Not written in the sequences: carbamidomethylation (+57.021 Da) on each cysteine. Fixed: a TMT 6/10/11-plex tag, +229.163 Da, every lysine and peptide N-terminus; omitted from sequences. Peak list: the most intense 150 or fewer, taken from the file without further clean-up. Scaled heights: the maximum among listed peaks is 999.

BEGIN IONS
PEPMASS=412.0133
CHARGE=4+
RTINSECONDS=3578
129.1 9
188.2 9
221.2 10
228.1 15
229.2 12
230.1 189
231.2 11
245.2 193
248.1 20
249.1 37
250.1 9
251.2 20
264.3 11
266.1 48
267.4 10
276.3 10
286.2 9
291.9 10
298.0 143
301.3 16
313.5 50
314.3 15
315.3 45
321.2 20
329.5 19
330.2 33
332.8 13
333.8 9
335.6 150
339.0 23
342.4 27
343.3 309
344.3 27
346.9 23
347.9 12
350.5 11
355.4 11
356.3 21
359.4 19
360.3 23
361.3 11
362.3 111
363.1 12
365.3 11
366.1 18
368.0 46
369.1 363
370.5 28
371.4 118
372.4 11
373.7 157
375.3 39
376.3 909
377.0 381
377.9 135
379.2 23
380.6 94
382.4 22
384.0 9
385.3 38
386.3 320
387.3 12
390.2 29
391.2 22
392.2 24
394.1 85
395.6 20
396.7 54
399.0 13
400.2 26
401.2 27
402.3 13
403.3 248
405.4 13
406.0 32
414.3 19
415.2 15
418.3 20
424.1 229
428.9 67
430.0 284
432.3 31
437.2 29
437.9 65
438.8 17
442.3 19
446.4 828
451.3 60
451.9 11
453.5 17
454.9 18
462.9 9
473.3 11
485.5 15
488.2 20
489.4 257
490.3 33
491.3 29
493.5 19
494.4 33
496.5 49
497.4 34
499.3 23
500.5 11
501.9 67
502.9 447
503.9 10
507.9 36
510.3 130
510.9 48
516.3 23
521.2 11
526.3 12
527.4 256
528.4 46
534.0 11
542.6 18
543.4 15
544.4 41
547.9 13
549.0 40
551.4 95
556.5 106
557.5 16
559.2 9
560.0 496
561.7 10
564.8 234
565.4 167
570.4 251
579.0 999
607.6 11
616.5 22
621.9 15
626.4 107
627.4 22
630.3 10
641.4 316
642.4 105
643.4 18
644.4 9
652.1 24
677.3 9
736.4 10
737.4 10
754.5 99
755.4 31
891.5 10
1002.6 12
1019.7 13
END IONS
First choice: LALNLHQHLK
Confidence: confident, 99%
Mods: only the fixed ones | Error: +0.0 ppm | Share of listed intensity explained: 56% | Source protein: Fanconi-associated nuclease 1 (FAN1, Q9Y2M0) | Protein positions: 711-720 | Residues the ladder does not order: none
Peak annotations: 245.2 y2++ | 298.0 y5+++ | 315.3 a1 | 335.6 y6+++ | 343.3 b1 | 373.7 y7+++ | 376.3 y1 | 386.3 a2 | 424.1 b9+++ | 446.4 y5++ or b6++ | 489.4 y2 | 490.3 y2 13C | 502.9 y6++ | 510.3 b7++ | 527.4 b3 | 528.4 b3 13C | 560.0 y7++ | 579.0 b8++ | 616.5 y8++ | 626.4 y3 | 627.4 y3 13C | 641.4 b4 | 642.4 b4 13C | 652.1 y9++ | 754.5 y4 | 755.4 y4 13C

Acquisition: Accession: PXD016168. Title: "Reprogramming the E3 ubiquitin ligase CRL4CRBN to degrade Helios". Biological source: Homo sapiens. Sample details: run type: fraction series; strain: Jurkat; material: cells; health: T-cell acute lymphoblastic leukemia cell line; time: 4 hours; tmt channels: vehicle (DMSO) x3, ALV1 1 µM, ALV2 1 µM; fraction: 4. The digesting enzyme was trypsin. Mass spectrometer Orbitrap Fusion Lumos, fragmentation CID. The fragment scans are low resolution (about ±0.5 m/z).